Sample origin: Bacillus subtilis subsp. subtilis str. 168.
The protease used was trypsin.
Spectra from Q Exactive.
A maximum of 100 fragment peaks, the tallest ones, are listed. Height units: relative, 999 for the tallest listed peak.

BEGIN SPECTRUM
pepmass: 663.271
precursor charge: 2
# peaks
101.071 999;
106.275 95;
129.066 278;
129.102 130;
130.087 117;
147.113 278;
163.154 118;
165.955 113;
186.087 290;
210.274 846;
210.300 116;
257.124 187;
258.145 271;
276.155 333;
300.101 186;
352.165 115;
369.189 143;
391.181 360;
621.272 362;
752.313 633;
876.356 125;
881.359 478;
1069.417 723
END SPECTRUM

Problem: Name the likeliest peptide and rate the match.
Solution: AGQGMEMTEDEK
Match confidence: firm, 99%

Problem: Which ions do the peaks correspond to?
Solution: a2 101.071, y9 1069.417, y6 752.313, y7 881.359, y5 621.272, y3 391.181, y2 276.155, int GQ 186.087, b2 129.066, y1 147.113, y2-18 258.145, b3 257.124, y1-18 129.102, y1-17 130.087